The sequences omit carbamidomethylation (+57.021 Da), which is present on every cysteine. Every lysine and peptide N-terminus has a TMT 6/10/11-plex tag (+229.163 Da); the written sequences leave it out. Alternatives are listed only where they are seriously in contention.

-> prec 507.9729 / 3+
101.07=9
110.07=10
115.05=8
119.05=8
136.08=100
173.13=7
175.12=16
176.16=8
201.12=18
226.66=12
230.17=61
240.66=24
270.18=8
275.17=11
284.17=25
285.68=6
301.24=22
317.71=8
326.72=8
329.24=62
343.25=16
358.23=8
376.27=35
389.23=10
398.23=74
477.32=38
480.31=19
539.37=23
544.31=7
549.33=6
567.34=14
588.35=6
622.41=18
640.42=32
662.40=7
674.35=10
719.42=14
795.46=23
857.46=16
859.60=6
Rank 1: VPLTYGGQTK
P(correct): 99%
Other contenders: none
Observed mass: 1520.897 Da
Peak assignments:
101.07=9 [immonium Q]
110.07=10 [?]
115.05=8 [int(GG)]
119.05=8 [?]
136.08=100 [immonium Y]
173.13=7 [?]
175.12=16 [?]
176.16=8 [?]
201.12=18 [?]
226.66=12 [?]
230.17=61 [tag ion]
240.66=24 [?]
270.18=8 [?]
275.17=11 [?]
284.17=25 [?]
285.68=6 [?]
301.24=22 [a1]
317.71=8 [?]
326.72=8 [?]
329.24=62 [b1]
343.25=16 [?]
358.23=8 [?]
376.27=35 [y1]
389.23=10 [?]
398.23=74 [?]
477.32=38 [y2]
480.31=19 [?]
539.37=23 [b3]
544.31=7 [?]
549.33=6 [?]
567.34=14 [?]
588.35=6 [y3-NH3]
622.41=18 [b4-H2O]
640.42=32 [b4]
662.40=7 [y4]
674.35=10 [?]
719.42=14 [y5]
795.46=23 [?]
857.46=16 [?]
859.60=6 [?]

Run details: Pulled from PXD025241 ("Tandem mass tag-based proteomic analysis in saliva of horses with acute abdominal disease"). Species: Equus caballus. Experimental condition: material: saliva; mixed conditions: acute abdominal disease and healthy horses with pooled internal standard. Digested with trypsin. These spectra were measured on Q Exactive Plus.